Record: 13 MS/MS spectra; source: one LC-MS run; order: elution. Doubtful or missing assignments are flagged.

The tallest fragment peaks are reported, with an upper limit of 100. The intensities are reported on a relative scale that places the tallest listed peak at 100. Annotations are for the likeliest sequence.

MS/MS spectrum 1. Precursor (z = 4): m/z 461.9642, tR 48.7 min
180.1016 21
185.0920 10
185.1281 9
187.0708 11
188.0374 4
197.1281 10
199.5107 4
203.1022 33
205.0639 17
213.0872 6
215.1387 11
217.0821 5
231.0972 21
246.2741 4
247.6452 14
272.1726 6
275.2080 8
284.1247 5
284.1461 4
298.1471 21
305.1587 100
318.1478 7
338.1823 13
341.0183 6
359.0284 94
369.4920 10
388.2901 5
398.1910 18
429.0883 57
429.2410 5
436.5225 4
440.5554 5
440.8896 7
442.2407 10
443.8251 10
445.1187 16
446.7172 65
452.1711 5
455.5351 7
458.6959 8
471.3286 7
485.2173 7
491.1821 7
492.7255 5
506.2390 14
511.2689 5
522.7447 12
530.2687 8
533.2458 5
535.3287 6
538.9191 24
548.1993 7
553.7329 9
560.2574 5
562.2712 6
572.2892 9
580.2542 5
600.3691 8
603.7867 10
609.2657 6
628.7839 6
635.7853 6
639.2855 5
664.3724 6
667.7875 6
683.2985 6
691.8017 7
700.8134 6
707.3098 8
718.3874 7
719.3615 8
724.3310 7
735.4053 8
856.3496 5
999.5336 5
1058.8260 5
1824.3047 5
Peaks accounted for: y2+ +YR at 338.1823; y3++ +R at 247.6452; y4++ +D at 305.1587; y5+ +D at 724.3310; y6++ +A at 398.1910; y7++ +P at 446.7172; y7+++ at 298.1471; y9++ +D[+23.9581]K at 580.2542; y10++ +P at 628.7839; y14+++ at 538.9191; b2+ +TE at 231.0972; y5-NH3+ at 707.3098; b2-H2O+ at 213.0872; a2+ at 203.1022; int PAD at 284.1247; int SPD[+23.9581]K at 452.1711
Candidate peptides: {"TELASSPDKPADDRYR and an aluminium ion in place of three protons (+23.958 Da), position not fixed by the fragments": "90%"}
Source protein: Porin domain-containing protein (CT0893, Q8KE01)

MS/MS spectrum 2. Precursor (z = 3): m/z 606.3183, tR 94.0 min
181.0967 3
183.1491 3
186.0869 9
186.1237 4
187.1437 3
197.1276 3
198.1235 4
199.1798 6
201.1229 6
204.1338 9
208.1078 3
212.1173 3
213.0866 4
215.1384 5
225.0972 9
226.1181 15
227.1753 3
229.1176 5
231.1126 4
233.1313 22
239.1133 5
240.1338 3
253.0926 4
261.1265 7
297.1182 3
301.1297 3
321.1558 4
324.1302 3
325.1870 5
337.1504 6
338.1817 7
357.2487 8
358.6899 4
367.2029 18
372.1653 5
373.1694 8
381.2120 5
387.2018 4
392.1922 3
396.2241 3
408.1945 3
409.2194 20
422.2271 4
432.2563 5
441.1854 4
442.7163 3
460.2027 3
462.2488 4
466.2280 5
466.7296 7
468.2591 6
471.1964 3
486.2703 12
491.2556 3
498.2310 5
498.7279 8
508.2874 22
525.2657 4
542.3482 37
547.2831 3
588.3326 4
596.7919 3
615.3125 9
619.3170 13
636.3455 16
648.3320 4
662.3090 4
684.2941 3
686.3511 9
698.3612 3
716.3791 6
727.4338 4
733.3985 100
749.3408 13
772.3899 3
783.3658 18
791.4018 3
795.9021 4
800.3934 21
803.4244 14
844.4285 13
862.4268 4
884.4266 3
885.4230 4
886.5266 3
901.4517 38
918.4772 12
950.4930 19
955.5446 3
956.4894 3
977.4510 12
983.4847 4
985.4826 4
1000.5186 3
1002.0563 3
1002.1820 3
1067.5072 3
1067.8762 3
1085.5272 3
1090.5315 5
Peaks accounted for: y2+ +YR at 338.1817; y3+ +A at 409.2194; y4+ +V at 508.2874; y5+ +Q at 636.3455; y6+ +P at 733.3985; y6++ at 367.2029; y8+ +GQ at 918.4772; b3+ +[-18.0106]-EFK at 387.2018; b4+ +V at 486.2703; b5+ +E at 615.3125; b6+ +A at 686.3511; b7+ +N at 800.3934; b9+ +VG at 956.4894; y2-NH3+ at 321.1558; y3-NH3+ at 392.1922; y4-NH3+ at 491.2556; y5-NH3+ at 619.3170; y6-NH3+ at 716.3791; y6-NH3++ at 358.6899; y7-NH3+ at 844.4285; y8-NH3+ at 901.4517; y9-NH3+ at 1000.5186; b4-H2O+ at 468.2591; b7-NH3+ at 783.3658; b10-NH3+ at 1067.5072; a2+ at 231.1126; int AN at 186.0869; int QP-CO at 198.1235; int VE-CO at 201.1229; int QP at 226.1181; int VE at 229.1176; int PQV at 325.1870; int PQVA at 396.2241
Candidate peptides: {"[-18.0106]-EFKVEANVGQPQVAYR": "75%"}

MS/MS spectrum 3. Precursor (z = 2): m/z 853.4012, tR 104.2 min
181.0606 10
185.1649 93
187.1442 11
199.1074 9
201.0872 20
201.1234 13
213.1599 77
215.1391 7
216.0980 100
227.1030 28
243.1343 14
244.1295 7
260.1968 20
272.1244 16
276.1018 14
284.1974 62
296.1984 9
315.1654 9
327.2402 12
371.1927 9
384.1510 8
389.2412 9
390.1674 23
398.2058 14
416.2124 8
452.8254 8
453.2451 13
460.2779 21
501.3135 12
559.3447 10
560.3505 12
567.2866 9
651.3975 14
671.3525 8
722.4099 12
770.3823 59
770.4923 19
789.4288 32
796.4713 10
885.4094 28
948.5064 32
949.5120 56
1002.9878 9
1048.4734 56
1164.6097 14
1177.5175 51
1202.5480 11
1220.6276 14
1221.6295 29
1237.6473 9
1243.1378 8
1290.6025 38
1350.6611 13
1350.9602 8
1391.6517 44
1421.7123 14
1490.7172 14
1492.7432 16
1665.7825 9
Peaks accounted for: y4+ at 501.3135; y7+ +GN[-17.0265]D at 770.3823; y8+ +D at 885.4094; y9+ +Y at 1048.4734; y10+ +E at 1177.5175; y11+ +L at 1290.6025; y12+ +T at 1391.6517; y13+ +V at 1490.7172; b2+ +SQ at 216.0980; b3+ +V at 315.1654; b4+ +T at 416.2124; b4-H2O+ at 398.2058
Candidate peptides: {"SQVTLEYDGN[-17.0265]DNVLR": "70%"}

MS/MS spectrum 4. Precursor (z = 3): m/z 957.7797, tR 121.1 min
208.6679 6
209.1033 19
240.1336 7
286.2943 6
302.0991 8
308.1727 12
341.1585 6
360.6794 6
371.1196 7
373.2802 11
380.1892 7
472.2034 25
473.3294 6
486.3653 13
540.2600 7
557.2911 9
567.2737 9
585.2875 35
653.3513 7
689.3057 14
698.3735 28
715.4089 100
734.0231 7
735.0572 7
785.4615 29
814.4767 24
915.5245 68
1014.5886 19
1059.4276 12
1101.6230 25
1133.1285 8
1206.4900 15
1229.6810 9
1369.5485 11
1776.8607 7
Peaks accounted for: y7+ at 715.4089; y8+ +V at 814.4767; y9+ +T at 915.5245; y10+ +V at 1014.5886; y11+ +S at 1101.6230; y12+ +Q at 1229.6810; b2+ +AH at 209.1033; b3+ +V at 308.1727; b6+ +SYM at 689.3057; b10+ at 1059.4276; b11+ +F at 1206.4900; b12+ +Y at 1369.5485; b5-H2O+ at 540.2600; int PAA at 240.1336; int TDGD[-18.0106] at 371.1196
Candidate peptides: {"AHVSYMTDGD[-18.0106]FYGSEQSVTVPAATTVR": "10%", "AHVSYMTD[-18.0106]GDFYGSEQSVTVPAATTVR": "10%", "AHVSYMT[-18.0106]DGDFYGSEQSVTVPAATTVR": "10%"}

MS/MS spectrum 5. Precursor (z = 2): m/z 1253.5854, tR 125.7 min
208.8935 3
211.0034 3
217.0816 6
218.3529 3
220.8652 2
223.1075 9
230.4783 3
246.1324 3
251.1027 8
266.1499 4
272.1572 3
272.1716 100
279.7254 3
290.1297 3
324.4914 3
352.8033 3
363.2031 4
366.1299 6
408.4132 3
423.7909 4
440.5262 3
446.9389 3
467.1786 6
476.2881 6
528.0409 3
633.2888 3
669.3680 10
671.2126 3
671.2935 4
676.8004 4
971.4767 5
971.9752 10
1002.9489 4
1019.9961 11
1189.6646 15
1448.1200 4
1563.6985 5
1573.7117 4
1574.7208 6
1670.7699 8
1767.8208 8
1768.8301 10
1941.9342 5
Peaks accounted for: y2+ +PR at 272.1716; y6+ at 669.3680; y13+ at 1563.6985; y17+ at 1941.9342; y17++ at 971.4767; y18++ +P at 1019.9961; b2+ +SY at 251.1027; b3+ +D at 366.1299; b4+ +T at 467.1786; a2+ at 223.1075; int DT at 217.0816; int PPA at 266.1499; int PPPA at 363.2031; int PPPAL at 476.2881; y17++ isotope at 971.9752
Candidate peptides: {"SYDTPPPALTESDEFWPGKDPR via the M+1 peak": "90%"}
Mods: none
Source protein: 2,3-bisphosphoglycerate-dependent phosphoglycerate mutase (gpmA, Q8KFC8)

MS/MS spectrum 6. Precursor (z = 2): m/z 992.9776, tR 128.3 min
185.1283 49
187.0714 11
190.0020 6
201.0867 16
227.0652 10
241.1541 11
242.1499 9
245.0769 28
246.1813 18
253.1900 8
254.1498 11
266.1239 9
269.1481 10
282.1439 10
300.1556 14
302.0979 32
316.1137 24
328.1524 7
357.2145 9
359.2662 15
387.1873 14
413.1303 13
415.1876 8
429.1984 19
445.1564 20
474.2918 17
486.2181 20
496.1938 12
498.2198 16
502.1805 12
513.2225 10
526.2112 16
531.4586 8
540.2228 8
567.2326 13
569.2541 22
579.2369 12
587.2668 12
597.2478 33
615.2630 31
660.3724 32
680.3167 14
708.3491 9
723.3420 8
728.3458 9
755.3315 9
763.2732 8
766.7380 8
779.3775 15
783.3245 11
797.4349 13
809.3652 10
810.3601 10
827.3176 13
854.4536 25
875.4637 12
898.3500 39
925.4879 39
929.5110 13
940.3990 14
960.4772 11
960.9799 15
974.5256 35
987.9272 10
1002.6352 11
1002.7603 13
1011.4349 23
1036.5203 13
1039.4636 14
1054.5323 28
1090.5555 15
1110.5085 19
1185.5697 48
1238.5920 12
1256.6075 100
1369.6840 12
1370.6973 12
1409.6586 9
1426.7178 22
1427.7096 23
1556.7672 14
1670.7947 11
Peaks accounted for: y2+ +VK at 246.1813; y3+ +L at 359.2662; y4+ +D at 474.2918; y5+ +W at 660.3724; y6+ +H at 797.4349; y7+ +G at 854.4536; y8+ +A at 925.4879; y9+ +E at 1054.5323; y10+ +M at 1185.5697; y11+ +A at 1256.6075; y12+ +I at 1369.6840; y13+ +G at 1426.7178; y15+ +DE at 1670.7947; b2+ +IA at 185.1283; b4+ +ED at 429.1984; b6+ +EG at 615.2630; b7+ +I at 728.3458; y9-H2O+ at 1036.5203; y11-H2O+ at 1238.5920; b6-H2O+ at 597.2478; a6+ at 587.2668; int GIA at 242.1499; int AGH at 266.1239; int EGI-H2O at 282.1439; int EGI at 300.1556; int DEG at 302.0979; int AED at 316.1137; int AEDE at 445.1564; int GHWD at 496.1938; y12+ isotope at 1370.6973; y13+ isotope at 1427.7096
Candidate peptides: {"IAEDEGIAMEAGHWDLVK via the M+1 peak": "99%"}
Mods: none
Source protein: Sulfite reductase, dissimilatory-type, gamma subunit (dsrC-1, Q8K5F4)

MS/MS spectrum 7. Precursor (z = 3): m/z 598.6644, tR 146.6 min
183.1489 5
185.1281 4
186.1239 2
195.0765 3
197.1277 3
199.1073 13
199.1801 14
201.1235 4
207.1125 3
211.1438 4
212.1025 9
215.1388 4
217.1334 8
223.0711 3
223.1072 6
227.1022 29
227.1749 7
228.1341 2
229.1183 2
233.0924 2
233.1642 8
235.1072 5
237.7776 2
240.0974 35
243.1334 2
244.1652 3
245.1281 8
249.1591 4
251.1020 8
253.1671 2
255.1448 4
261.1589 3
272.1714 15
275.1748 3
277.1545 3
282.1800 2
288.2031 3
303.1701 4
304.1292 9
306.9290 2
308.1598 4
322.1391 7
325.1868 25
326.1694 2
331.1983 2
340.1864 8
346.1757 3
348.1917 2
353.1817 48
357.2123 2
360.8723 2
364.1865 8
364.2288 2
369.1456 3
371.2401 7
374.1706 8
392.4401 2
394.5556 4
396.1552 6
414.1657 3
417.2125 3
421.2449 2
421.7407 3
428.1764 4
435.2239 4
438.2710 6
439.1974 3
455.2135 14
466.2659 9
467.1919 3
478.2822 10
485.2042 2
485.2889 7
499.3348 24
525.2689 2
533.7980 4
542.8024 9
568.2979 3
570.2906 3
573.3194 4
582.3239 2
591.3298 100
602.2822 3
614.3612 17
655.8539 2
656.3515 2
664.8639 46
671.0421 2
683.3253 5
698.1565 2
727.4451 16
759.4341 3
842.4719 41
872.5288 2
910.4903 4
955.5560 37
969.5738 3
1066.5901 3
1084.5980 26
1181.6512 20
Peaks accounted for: y2+ +PR at 272.1714; y3+ +V at 371.2401; y3++ at 186.1239; y4+ +K at 499.3348; y5+ +D at 614.3612; y6+ +I at 727.4451; y6++ at 364.2288; y7+ +D at 842.4719; y7++ at 421.7407; y8+ +I at 955.5560; y8++ at 478.2822; y9+ +E at 1084.5980; y9++ at 542.8024; y10+ +P at 1181.6512; y10++ at 591.3298; y11++ +F at 664.8639; b2+ +[-18.0106]-EQ at 240.0974; b3+ +I at 353.1817; b4+ +I at 466.2659; y2-NH3+ at 255.1448; y9-H2O+ at 1066.5901; y9-H2O++ at 533.7980; y10-H2O++ at 582.3239; y11-H2O++ at 655.8539; y11-NH3++ at 656.3515; b2-NH3+ at 223.0711; a2+ at 212.1025; a3+ at 325.1868; a4+ at 438.2710; int VP at 197.1277; int PE-CO at 199.1073; int II-CO at 199.1801; int ID-CO at 201.1235; int EI-CO at 215.1388; int FP-CO at 217.1334; int PE at 227.1022; int II at 227.1749; int ID at 229.1183; int IF-CO at 233.1642; int EI at 243.1334; int FP at 245.1281; int IF at 261.1589; int PEI at 340.1864; int IDK at 357.2123; int FPE at 374.1706; int PEID at 455.2135; int PEIDI at 568.2979; int PEIDID at 683.3253
Candidate peptides: {"[-18.0106]-EQIIFPEIDIDKVPR": "75%"}

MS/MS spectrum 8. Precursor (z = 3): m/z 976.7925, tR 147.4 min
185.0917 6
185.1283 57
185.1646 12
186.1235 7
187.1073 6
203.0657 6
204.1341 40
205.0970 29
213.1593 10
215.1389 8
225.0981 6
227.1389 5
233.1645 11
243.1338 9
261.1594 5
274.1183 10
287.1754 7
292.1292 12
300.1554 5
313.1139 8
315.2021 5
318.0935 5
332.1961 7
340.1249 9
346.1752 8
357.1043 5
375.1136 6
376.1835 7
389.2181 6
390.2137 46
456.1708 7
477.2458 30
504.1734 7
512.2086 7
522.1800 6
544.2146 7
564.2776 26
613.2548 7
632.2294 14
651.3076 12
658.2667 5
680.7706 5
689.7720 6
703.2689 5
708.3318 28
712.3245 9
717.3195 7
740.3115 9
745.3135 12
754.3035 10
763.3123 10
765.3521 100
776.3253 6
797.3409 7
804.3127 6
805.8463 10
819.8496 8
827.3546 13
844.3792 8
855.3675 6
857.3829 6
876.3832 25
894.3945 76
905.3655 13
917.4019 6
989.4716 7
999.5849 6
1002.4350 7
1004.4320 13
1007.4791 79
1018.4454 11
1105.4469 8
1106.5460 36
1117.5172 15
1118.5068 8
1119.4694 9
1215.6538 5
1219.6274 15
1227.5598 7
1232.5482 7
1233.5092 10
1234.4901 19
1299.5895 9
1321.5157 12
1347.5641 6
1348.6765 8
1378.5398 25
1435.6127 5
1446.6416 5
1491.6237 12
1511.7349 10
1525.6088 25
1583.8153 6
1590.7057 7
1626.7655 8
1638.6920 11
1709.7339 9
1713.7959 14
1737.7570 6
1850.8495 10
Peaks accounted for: y2+ +GK at 204.1341; y3+ +W at 390.2137; y4+ +S at 477.2458; y5+ +S at 564.2776; y6+ +S at 651.3076; y7+ +G at 708.3318; y8+ +G at 765.3521; y9+ +E at 894.3945; y11+ +VL at 1106.5460; y12+ +I at 1219.6274; y13+ +E at 1348.6765; y14+ +Y at 1511.7349; y15+ +D at 1626.7655; y16+ +S at 1713.7959; y17+ +H at 1850.8495; b2+ +AL at 185.1283; b3+ +F at 332.1961; b4+ +G at 389.2181; b16+ at 1709.7339; b16++ at 855.3675; y2-H2O+ at 186.1235; y2-NH3+ at 187.1073; y9-H2O+ at 876.3832; int IV-CO at 185.1646; int SN[+0.9840] at 203.0657; int FG at 205.0970; int IV at 213.1593; int EI-CO at 215.1389; int HS at 225.0981; int LF-CO at 233.1645; int EI at 243.1338; int LF at 261.1594; int SW at 274.1183; int FGS at 292.1292; int LEG at 300.1554; int SN[+0.9840]D at 318.0935; int HSD at 340.1249; int GSN[+0.9840]D at 375.1136
Candidate peptides: {"ALFGSN[+0.9840]DVTTAHSDYEIVLEGGSSSWGK": "85%"}
Mods: deamidation on N6
Source protein: Bacteriochlorophyll a protein (fmoA, Q46393)

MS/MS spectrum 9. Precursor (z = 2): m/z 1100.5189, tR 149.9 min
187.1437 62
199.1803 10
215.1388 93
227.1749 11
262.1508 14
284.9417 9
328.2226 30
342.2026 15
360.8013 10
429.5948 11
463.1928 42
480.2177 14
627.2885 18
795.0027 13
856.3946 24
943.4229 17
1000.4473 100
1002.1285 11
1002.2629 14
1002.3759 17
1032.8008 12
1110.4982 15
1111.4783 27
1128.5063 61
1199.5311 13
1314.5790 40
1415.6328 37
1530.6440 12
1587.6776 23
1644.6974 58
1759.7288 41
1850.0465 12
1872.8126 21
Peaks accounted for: y2+ +SR at 262.1508; y3+ +W[+31.9898] at 480.2177; y4+ +F at 627.2885; y7+ +GTA at 856.3946; y8+ +S at 943.4229; y9+ +G at 1000.4473; y10+ +Q at 1128.5063; y11+ +W at 1314.5790; y12+ +T at 1415.6328; y14+ +GD at 1587.6776; y15+ +G at 1644.6974; y16+ +D at 1759.7288; y17+ +L at 1872.8126; b2+ +TL at 215.1388; b3+ +L at 328.2226; y3-NH3+ at 463.1928; y10-H2O+ at 1110.4982; y10-NH3+ at 1111.4783; a2+ at 187.1437; int LL-CO at 199.1803; int LL at 227.1749; int LLD at 342.2026
Candidate peptides: {"TLLLDGGDTWQGSGTAFW[+31.9898]SR": "90%"}
Mods: dioxidation on W18
Source protein: Sulfur oxidation protein SoxB (soxB, Q8KDM5)

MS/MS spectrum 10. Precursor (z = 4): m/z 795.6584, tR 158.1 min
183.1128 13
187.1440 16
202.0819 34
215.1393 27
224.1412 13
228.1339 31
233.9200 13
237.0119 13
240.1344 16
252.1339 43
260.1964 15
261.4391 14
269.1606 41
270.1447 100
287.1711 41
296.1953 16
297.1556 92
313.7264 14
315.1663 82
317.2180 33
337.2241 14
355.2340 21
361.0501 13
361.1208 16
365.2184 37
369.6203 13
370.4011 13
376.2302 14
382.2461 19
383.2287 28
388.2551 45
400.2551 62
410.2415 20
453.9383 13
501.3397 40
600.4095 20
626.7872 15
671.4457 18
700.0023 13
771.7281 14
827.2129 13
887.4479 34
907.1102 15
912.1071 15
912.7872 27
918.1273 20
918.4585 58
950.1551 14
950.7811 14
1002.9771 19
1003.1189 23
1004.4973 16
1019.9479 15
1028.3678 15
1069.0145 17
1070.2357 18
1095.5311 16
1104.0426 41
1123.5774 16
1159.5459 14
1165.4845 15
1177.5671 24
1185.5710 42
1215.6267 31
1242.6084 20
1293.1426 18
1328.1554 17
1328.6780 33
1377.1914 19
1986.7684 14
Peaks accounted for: y2+ +LK at 260.1964; y3+ +G at 317.2180; y4+ +A at 388.2551; y5+ +L at 501.3397; y6+ +V at 600.4095; y7+ +A at 671.4457; y11+ at 1123.5774; y17++ at 887.4479; y19++ +YA at 1004.4973; y21++ +AQ at 1104.0426; y22++ +Y at 1185.5710; y25++ +ATL at 1328.1554; y26+++ +P at 918.1273; b3+ +LGG at 228.1339; b4+ +S at 315.1663; y21-NH3++ at 1095.5311; b4-H2O+ at 297.1556; b5-H2O+ at 410.2415; a4+ at 287.1711; int GGS at 202.0819; int PAT-H2O at 252.1339; int PAT at 270.1447; int AVLA at 355.2340; int LPAT at 383.2287; y26+++ isotope at 918.4585
Candidate peptides: {"LGGSLPATLYAQYAHNTALNSDNNAVLAGLK and a sodium ion in place of a proton (+21.982 Da), position not fixed by the fragments": "90%"}
Source protein: Porin domain-containing protein (CT0893, Q8KE01)

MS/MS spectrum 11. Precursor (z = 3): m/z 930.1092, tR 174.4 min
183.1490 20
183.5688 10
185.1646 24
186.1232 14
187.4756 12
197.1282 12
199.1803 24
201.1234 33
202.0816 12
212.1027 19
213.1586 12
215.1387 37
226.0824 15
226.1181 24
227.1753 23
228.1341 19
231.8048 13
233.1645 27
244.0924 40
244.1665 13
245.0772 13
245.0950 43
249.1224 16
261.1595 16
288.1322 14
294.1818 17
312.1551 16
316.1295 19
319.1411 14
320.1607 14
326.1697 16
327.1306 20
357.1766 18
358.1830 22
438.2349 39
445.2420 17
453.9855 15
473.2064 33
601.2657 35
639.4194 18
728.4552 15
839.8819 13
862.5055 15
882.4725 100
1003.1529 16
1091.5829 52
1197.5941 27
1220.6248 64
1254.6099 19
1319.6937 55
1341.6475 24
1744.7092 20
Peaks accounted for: y2+ +FK at 294.1818; y4+ +SG at 438.2349; y8+ at 882.4725; y10+ +PW[+31.9898] at 1197.5941; y11+ +G at 1254.6099; y12+ +S at 1341.6475; b2+ +FL at 261.1595; a2+ at 233.1645; int LNE at 357.1766; int PSFI at 445.2420; int PM[+15.9949]LD at 473.2064; int PM[+15.9949]LDQ at 601.2657
Candidate peptides: {"FLNETPM[+15.9949]LDQLESGPW[+31.9898]PSFISGFK": "40%"}

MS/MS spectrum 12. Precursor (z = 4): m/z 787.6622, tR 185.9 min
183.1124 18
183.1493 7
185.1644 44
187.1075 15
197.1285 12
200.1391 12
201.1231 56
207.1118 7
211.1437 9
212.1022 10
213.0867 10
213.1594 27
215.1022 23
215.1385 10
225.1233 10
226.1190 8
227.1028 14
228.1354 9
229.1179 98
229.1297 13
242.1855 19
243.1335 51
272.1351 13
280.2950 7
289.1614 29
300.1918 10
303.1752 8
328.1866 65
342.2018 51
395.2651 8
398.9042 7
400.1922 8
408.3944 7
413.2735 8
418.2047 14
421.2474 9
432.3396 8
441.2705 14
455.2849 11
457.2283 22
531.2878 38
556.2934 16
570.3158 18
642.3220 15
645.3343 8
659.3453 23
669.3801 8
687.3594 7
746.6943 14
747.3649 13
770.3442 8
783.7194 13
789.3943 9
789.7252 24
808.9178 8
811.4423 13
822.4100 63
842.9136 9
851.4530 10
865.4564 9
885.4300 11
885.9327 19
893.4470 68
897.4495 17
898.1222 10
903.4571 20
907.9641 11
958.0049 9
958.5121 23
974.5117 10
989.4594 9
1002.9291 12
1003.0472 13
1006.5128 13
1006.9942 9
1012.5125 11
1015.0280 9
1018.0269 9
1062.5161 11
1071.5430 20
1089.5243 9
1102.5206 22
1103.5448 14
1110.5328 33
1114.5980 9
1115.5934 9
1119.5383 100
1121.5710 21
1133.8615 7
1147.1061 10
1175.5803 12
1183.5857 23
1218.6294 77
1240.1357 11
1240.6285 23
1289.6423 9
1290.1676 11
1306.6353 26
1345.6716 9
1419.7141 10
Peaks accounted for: y2+ +NR at 289.1614; y3+ +E at 418.2047; y4+ +L at 531.2878; y5+ +Q at 659.3453; y6+ +Y at 822.4100; y7+ +A at 893.4470; y11+ at 1306.6353; y12+ +I at 1419.7141; y19++ at 1119.5383; y20++ +K at 1183.5857; y20+++ at 789.3943; y21++ +I at 1240.1357; b2+ +ID at 229.1179; b3+ +V at 328.1866; b4+ +I at 441.2705; b5+ +E at 570.3158; b6+ +V at 669.3801; b19++ at 1071.5430; y2-NH3+ at 272.1351; y3-H2O+ at 400.1922; y5-NH3+ at 642.3220; y9-NH3+ at 1103.5448; y19-H2O++ at 1110.5328; y23-NH3++ at 1345.6716; a2+ at 201.1231; a3+ at 300.1918; a4+ at 413.2735; int VI-CO at 185.1644; int DV-CO at 187.1075; int NI-CO at 200.1391; int VI at 213.1594; int DV at 215.1022; int IE-CO at 215.1385; int IE-H2O at 225.1233; int NI at 228.1354; int IK at 242.1855; int IE at 243.1335; int VIE at 342.2018; int IEVI at 455.2849; int DVIE at 457.2283; y20+++ isotope at 789.7252; y21++ isotope at 1240.6285
Candidate peptides: {"IDVIEVIKPEIEAQLIGENIAYQLENR, carrying a calcium ion in place of two protons (+37.947 Da) at an undetermined site": "90%"}
Source protein: Small ribosomal subunit protein uS3 (rpsC, Q8KAH8)

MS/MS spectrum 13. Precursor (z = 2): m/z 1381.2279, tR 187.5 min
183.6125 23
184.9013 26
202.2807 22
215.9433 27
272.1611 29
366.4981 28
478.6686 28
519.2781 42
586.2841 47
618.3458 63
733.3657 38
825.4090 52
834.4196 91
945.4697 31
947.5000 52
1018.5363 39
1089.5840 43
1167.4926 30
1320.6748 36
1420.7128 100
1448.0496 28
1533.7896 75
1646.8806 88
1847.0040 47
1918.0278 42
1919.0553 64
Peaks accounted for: y4+ at 519.2781; y5+ +V at 618.3458; y6+ +D at 733.3657; y7+ +T at 834.4196; y8+ +I at 947.5000; y9+ +A at 1018.5363; y10+ +A at 1089.5840; y13+ +TTE at 1420.7128; y14+ +L at 1533.7896; y15+ +L at 1646.8806; y17+ +SI at 1847.0040; y18+ +A at 1918.0278; b3+ +SAL at 272.1611; b6+ +ENA at 586.2841; b9-H2O+ at 825.4090
Candidate peptides: {"SALENAASVASILLTTEAAITDVKEDK via the M+1 peak": "99%"}
Mods: none
Source protein: Chaperonin GroEL (groEL, Q8KF02)

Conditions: Sample from Chlorobaculum tepidum TLS. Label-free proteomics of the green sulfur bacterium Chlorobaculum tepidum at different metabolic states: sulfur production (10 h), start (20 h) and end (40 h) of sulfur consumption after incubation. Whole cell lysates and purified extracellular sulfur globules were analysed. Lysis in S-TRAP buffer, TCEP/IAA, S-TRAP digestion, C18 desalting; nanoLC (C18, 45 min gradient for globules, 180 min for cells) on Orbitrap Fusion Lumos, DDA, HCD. Sample conditions: material: whole cell lysate; time: 20 hours post incubation. Proteins were proteolysed with trypsin. Dissociation method: HCD.